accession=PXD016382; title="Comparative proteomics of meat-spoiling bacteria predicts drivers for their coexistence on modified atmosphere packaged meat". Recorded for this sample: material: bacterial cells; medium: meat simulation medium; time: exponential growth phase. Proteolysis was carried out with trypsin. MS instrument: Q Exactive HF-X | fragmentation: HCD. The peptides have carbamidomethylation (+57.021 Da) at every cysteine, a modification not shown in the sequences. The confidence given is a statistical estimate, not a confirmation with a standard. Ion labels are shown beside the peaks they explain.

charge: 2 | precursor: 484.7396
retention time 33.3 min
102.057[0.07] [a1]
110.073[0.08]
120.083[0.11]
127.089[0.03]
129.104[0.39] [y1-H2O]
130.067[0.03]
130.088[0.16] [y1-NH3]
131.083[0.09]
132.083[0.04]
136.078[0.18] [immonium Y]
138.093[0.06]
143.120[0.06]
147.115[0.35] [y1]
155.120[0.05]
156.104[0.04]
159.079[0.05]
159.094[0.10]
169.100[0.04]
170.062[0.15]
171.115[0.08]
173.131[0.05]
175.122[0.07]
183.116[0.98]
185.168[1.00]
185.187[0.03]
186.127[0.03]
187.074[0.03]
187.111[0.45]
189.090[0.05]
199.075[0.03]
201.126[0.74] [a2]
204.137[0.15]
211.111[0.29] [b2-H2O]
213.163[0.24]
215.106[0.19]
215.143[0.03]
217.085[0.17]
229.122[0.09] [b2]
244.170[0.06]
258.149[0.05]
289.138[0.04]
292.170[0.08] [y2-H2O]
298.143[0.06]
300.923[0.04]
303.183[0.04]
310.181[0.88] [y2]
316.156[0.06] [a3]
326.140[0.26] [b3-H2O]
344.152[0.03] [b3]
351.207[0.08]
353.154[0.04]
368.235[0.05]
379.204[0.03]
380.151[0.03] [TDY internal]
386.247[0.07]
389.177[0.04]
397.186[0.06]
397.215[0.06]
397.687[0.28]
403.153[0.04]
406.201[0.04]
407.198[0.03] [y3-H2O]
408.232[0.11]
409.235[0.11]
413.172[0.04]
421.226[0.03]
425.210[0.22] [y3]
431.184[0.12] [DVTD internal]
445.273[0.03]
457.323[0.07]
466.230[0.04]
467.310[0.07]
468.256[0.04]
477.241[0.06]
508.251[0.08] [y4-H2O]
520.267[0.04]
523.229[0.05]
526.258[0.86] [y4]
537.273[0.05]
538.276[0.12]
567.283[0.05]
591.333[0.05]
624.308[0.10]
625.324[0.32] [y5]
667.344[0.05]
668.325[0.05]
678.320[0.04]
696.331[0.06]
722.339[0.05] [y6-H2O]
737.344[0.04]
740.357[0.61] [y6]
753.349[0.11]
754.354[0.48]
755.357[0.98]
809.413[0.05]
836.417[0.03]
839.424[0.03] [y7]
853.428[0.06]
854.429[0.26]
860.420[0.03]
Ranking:
* EVDVTDYK, 99%
Theoretical neutral mass: 967.4498 Da
Backbone bonds with an ion: 7 of 7
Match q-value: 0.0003
Measured neutral mass: 967.465 Da
Order not fixed by the main ion series: none
Another precursor seems to contribute: IVSEEGFGK [z=2] - y2 204.137, b2 213.163, y3 351.207, y4 408.232, y5 537.273, y7 753.349